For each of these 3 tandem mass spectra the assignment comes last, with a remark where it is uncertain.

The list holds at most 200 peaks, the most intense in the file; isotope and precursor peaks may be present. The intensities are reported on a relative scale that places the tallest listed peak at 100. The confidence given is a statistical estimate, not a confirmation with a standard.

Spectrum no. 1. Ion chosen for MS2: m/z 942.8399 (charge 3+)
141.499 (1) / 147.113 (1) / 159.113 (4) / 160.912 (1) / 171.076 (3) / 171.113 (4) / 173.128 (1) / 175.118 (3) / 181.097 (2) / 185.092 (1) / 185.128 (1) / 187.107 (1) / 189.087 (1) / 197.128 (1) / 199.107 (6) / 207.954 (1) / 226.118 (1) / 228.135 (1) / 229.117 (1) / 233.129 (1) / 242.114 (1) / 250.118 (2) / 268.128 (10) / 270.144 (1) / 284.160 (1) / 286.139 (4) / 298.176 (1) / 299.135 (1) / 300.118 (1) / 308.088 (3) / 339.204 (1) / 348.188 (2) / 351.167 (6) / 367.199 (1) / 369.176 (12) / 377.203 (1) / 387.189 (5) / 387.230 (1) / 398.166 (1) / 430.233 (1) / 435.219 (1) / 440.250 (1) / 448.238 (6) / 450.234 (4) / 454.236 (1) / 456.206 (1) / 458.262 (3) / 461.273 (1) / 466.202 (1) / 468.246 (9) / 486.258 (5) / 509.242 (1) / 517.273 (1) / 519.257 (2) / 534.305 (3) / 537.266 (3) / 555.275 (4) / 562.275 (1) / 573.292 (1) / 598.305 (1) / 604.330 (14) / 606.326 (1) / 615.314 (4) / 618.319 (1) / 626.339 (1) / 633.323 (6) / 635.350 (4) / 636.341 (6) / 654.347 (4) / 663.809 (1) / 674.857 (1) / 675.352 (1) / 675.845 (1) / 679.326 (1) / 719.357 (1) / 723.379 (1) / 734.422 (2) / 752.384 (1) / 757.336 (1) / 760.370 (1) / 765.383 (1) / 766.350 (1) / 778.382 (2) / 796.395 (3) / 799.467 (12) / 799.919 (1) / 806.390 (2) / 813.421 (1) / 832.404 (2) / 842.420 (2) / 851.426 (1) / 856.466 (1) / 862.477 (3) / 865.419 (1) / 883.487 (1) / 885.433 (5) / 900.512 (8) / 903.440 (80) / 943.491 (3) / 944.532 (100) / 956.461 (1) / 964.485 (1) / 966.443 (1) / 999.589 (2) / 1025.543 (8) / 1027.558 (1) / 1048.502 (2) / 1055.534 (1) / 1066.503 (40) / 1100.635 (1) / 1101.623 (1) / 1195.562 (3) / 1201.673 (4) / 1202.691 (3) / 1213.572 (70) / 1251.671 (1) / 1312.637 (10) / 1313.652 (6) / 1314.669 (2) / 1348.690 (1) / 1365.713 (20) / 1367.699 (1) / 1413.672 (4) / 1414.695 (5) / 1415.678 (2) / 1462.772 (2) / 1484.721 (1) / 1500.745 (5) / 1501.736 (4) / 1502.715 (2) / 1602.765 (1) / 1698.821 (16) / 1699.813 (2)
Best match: IAESNHIK[+14.0157]LSGSNPYTTVTPQIINSK [doubtful]; IAE[+14.0157]SNHIKLSGSNPYTTVTPQIINSK [doubtful]
Fragment matches for the leading candidate: 147.113 is y1; 185.128 is b2; 348.188 is y3; 461.273 is y4; 626.339 is b12++; 674.857 is b13-NH3++; 723.379 is b14-NH3++; 765.383 is b7; 799.467 is y7; 813.421 is b15++; 883.487 is y8-NH3; 900.512 is y8; 999.589 is y9; 1100.635 is y10; 1201.673 is y11; 1251.671 is b12; 1348.690 is b13-NH3; 1365.713 is b13; 1462.772 is b14

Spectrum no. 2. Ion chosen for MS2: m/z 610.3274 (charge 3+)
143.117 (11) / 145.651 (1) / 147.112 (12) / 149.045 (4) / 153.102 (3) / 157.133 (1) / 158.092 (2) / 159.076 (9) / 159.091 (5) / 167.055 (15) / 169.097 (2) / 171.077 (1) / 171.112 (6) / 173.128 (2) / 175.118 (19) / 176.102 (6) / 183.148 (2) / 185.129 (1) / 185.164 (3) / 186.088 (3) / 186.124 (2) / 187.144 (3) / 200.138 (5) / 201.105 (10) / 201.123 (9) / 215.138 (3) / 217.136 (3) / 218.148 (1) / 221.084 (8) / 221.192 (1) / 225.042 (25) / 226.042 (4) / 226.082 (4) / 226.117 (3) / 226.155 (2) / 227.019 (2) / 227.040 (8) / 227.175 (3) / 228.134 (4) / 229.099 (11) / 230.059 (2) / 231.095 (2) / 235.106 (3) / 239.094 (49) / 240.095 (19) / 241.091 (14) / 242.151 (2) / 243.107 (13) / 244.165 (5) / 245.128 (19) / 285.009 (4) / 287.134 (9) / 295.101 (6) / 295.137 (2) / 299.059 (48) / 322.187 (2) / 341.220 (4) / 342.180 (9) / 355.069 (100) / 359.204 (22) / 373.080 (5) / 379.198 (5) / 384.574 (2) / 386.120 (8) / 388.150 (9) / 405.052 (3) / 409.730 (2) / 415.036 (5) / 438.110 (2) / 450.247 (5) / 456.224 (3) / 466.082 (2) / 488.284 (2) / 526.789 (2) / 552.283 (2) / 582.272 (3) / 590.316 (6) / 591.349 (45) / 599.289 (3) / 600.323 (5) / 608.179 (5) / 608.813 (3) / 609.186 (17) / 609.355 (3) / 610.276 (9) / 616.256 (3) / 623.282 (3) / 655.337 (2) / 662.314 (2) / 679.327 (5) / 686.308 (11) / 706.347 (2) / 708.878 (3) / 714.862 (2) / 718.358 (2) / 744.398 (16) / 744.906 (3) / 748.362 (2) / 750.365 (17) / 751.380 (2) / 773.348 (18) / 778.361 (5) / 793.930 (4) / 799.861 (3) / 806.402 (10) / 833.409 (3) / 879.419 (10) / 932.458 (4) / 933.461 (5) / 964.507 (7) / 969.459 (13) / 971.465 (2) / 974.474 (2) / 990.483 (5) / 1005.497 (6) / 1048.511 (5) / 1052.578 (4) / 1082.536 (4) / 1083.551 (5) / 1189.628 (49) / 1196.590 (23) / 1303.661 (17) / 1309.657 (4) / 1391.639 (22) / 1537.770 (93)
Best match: unknown

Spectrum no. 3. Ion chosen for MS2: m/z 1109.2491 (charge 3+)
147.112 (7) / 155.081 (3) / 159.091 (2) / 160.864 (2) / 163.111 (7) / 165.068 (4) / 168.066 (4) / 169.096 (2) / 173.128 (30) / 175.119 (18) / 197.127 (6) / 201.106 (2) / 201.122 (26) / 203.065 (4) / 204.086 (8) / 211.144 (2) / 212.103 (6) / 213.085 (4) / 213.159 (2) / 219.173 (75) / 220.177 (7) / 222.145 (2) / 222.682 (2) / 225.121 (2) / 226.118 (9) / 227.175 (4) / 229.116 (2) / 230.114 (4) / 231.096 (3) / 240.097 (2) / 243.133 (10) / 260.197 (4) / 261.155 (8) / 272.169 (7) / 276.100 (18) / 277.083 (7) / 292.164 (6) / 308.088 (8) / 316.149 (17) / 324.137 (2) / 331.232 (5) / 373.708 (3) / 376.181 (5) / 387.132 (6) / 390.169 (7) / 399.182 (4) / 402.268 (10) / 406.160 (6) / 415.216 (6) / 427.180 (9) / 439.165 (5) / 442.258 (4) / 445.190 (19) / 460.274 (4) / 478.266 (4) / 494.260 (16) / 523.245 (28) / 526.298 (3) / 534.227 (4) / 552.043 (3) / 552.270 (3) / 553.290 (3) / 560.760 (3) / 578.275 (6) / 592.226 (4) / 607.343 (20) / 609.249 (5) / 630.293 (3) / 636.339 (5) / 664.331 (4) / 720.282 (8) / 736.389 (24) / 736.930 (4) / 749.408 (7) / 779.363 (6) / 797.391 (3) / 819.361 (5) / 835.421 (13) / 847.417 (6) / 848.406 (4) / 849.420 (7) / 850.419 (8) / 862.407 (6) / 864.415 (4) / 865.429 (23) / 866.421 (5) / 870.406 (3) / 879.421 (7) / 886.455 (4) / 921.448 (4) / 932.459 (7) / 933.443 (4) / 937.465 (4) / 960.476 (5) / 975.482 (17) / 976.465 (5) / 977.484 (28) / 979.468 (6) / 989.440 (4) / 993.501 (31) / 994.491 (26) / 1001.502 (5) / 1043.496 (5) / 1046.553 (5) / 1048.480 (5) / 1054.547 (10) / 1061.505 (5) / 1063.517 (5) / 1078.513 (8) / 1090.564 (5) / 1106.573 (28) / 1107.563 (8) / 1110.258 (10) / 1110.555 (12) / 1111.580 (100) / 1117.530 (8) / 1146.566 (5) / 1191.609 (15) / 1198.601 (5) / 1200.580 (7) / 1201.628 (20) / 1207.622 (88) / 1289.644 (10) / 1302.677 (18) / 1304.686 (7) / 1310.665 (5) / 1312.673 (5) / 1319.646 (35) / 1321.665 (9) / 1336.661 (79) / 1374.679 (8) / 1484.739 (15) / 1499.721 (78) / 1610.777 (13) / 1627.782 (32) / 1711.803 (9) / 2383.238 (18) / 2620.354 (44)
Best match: SIVDYKPNLDLLEQQHQLIQ[+0.9840]EALIFDNK [tentative]; SIVDYKPN[+0.9840]LDLLEQQHQLIQEALIFDNK [doubtful]
Fragment matches for the leading candidate: 147.112 is y1; 173.128 is a2; 201.122 is b2; 261.155 is y2; 376.181 is y3; 415.216 is b4; 523.245 is y4; 578.275 is b5; 636.339 is y5; 749.408 is y6; 932.459 is y8-NH3; 1061.505 is y9-NH3; 1191.609 is y10; 1304.686 is y11; 1310.665 is y22++; 2620.354 is y22

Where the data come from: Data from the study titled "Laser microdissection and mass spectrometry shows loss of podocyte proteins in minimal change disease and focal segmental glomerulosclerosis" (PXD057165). Species sampled: Homo sapiens. The sample was digested using trypsin. Measured on Q Exactive.